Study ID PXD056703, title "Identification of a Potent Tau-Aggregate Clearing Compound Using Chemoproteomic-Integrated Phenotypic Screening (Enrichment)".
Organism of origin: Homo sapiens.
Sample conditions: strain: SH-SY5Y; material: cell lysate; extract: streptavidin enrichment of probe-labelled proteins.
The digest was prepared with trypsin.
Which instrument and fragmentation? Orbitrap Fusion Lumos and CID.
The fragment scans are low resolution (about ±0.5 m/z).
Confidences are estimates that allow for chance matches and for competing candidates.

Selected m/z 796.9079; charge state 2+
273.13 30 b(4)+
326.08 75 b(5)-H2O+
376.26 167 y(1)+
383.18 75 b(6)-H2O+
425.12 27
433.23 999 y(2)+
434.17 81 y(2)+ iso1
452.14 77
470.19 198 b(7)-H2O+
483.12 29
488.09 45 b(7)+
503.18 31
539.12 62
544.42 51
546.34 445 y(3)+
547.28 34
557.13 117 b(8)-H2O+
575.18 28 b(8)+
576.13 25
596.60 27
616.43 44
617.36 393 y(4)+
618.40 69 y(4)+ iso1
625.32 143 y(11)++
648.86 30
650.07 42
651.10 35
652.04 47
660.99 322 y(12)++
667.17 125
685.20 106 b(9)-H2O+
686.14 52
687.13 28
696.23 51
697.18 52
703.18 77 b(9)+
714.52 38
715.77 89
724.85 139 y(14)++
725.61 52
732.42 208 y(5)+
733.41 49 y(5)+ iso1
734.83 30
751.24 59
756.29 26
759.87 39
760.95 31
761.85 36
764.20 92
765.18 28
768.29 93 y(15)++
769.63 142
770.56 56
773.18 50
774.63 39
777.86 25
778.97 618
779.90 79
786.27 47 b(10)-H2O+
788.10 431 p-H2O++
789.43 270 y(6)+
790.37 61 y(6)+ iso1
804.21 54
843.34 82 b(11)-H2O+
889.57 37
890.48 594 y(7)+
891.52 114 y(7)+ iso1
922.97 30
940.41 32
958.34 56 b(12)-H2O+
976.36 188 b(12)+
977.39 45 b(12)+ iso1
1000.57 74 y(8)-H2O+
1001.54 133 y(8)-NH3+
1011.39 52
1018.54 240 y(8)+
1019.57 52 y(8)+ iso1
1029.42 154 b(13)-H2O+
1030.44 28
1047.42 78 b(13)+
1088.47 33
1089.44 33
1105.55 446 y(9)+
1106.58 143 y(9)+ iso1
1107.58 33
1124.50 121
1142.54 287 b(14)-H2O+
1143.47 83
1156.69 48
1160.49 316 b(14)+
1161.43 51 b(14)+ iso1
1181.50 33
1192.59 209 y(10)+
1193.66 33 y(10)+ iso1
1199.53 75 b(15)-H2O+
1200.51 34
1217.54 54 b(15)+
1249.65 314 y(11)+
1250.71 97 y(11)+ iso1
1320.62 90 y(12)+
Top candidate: GSGAAGSSQTGDALGK(tmt)
Confidence: confident
Intensity explained: 74%; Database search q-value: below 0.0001; From protein: Transcription factor 4 (TCF4, P15884); Protein's organism: Homo sapiens; Precursor neutral mass: 1591.801 Da; Residues the ladder does not order: G3-A4